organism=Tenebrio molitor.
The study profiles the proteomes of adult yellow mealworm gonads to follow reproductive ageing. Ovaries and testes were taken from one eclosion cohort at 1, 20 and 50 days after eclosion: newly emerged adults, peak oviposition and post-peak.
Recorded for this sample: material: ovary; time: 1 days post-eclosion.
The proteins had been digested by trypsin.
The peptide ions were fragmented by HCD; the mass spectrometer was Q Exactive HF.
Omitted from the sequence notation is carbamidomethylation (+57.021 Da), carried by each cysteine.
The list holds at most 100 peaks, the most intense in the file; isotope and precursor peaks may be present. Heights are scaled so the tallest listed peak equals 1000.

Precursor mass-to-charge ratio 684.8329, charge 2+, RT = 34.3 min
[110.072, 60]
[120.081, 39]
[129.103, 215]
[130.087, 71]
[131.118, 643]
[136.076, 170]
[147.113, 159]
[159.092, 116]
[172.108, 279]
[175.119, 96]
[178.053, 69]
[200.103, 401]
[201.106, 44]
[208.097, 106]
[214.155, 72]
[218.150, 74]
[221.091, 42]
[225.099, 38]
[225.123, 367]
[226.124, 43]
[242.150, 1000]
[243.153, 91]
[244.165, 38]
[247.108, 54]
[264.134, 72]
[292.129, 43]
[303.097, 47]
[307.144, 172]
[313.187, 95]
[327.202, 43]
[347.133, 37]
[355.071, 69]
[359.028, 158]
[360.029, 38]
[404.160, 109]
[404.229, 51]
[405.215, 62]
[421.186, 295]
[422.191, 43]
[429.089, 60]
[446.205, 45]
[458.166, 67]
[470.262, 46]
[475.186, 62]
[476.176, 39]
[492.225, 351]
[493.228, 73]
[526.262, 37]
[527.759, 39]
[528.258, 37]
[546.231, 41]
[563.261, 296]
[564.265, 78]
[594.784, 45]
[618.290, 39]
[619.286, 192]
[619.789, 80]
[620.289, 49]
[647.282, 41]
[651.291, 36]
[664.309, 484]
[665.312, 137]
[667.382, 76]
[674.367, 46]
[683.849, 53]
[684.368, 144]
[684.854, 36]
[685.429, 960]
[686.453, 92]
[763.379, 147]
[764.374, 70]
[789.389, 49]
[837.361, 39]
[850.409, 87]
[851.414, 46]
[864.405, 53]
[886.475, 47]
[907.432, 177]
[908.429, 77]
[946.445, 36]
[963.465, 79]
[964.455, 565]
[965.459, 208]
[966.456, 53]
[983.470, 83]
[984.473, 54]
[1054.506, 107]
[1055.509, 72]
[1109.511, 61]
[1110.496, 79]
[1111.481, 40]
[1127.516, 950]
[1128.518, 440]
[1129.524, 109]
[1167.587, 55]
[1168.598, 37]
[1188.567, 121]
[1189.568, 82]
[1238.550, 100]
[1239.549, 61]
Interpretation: IQYGGSVTAANCK - almost certain, 99%
Modified residues: only the fixed ones; Molecular formula: C57H93N17O20S; Calculated mass: 1367.6503 Da; Intensity explained: 59%; Cleavages seen: 11 of 12; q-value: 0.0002; Protein's organism: Tenebrio molitor; Measured neutral mass: 1367.651 Da; Residues the ladder does not order: I1-Q2
Marked peaks: 242.150 is b2, 1127.516 is y11, 964.455 is y10, 664.309 is y6, 1128.518 is y11 iso1, 225.123 is b2-NH3, 492.225 is y4, 563.261 is y5, 421.186 is y3, 129.103 is y1-H2O, 965.459 is y10 iso1, 619.286 is y12-H2O^2, 907.432 is y9, 307.144 is y2, 136.076 is Imm-Y, 147.113 is y1, 763.379 is y7, 665.312 is y6 iso1, 1129.524 is y11 iso2, 404.160 is y3-NH3, 1238.550 is y12-NH3, 243.153 is b2 iso1, 850.409 is y8, 619.789 is y12-H2O^2 iso1, 1110.496 is y11-NH3, 564.265 is y5 iso1, 908.429 is y9 iso1, 493.228 is y4 iso1, 214.155 is a2, 264.134 is internal QY-CO, 130.087 is y1-NH3, 405.215 is b3, 1109.511 is y11-H2O, 1239.549 is y12-NH3 iso1, 966.456 is y10 iso2, 620.289 is y12-H2O^2 iso2, 851.414 is y8 iso1, 422.191 is y3 iso1, 292.129 is internal QY, 221.091 is internal YG, 647.282 is y6-NH3, 546.231 is y5-NH3, 946.445 is y10-H2O